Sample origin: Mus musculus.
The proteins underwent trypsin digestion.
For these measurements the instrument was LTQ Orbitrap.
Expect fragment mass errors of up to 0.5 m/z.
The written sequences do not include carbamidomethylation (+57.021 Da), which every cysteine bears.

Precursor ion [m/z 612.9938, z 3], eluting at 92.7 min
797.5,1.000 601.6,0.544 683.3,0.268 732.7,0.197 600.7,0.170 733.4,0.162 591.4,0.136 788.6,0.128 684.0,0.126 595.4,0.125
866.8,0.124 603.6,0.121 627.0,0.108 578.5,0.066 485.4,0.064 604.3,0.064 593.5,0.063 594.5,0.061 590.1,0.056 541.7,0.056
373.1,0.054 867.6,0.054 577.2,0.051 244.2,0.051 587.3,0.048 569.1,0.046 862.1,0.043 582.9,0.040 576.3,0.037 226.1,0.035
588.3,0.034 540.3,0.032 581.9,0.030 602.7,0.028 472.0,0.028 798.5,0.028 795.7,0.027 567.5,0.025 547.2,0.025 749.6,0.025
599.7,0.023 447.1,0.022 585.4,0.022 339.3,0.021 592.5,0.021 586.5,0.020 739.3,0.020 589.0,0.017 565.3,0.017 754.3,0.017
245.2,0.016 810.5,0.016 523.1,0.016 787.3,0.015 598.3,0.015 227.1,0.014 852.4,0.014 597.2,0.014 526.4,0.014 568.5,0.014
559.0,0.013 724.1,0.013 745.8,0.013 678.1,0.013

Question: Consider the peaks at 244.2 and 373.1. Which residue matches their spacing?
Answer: The interval measures 128.9 and matches glutamate (E), residue mass 129.0.

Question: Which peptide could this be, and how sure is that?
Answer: NEEVLAVLGHELGHWK[+6.0201]
Confidence: near certain, 99%

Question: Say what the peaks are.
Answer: {"b2-H2O": 226.1, "b2": 244.2, "y2": 339.3, "b3": 373.1, "y8^2": 485.4, "b5": 585.4, "y10^2": 591.4, "y11^2": 627.0, "y12^2": 683.3, "y13^2": 732.7, "y14-H2O^2": 788.6, "y14^2": 797.5, "y15^2": 862.1}

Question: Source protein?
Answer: CAAX prenyl protease 1 homolog (Zmpste24, Q80W54), residues 326 to 341.

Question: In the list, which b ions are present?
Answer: b2, b3 and b5.

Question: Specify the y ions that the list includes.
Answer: y2, y8, y10, y11, y12, y13, y14 and y15.